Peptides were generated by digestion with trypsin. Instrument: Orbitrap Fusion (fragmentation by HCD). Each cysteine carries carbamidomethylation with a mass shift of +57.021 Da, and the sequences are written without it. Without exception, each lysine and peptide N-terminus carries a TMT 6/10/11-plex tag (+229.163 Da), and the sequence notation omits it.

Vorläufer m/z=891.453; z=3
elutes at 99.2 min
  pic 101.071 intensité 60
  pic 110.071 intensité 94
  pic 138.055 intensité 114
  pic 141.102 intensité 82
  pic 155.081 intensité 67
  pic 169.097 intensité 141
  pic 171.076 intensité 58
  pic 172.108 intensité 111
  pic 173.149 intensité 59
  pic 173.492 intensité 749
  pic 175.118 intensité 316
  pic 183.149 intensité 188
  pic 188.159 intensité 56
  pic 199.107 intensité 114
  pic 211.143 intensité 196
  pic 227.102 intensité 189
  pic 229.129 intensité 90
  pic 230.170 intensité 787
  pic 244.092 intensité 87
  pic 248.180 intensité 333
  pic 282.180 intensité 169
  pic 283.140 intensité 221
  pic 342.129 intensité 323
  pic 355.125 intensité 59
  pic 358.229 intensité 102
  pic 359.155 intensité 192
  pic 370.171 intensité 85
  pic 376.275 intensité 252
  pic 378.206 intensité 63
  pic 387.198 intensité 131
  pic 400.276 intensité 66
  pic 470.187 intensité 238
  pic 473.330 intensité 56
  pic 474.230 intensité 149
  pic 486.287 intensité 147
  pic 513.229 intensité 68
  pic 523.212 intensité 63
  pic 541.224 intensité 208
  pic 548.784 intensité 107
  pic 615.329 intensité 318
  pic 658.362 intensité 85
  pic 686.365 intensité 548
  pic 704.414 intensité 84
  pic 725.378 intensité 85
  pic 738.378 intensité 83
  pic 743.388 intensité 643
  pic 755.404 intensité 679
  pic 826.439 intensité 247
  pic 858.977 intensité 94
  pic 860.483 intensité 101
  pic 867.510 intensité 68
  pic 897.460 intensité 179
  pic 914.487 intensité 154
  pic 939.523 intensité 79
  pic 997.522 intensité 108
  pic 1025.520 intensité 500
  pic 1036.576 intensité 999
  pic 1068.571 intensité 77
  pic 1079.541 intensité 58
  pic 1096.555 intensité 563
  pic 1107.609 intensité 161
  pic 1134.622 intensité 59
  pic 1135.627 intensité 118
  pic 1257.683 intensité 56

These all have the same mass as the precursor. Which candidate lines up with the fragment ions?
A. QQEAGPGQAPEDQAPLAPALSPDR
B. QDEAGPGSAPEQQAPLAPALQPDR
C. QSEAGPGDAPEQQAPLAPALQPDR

A, peptide QQEAGPGQAPEDQAPLAPALSPDR.

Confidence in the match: 0.99
Matched peaks: 175.118 is y1; 387.198 is y3; 474.230 is y4; 755.404 is y7; 378.206 is y7 2+; 826.439 is y8; 939.523 is y9; 1036.576 is y10; 1107.609 is y11; 358.229 is b1; 486.287 is b2; 615.329 is b3; 686.365 is b4; 743.388 is b5; 897.460 is b7; 1025.520 is b8; 1096.555 is b9; 370.171 is y3-NH3; 738.378 is y7-NH3; 725.378 is b5-H2O; 997.522 is a8; 141.102 is AP-CO internal; 155.081 is GP internal; 169.097 is AP internal; 183.149 is PL-CO internal; 199.107 is PE-CO internal; 211.143 is PL internal; 227.102 is PE internal; 244.092 is DQ internal; 282.180 is APL internal; 283.140 is PGQ internal; 342.129 is PED internal; 470.187 is PEDQ internal; 541.224 is PEDQA internal; 101.071 is immonium Q; 230.170 is intact tag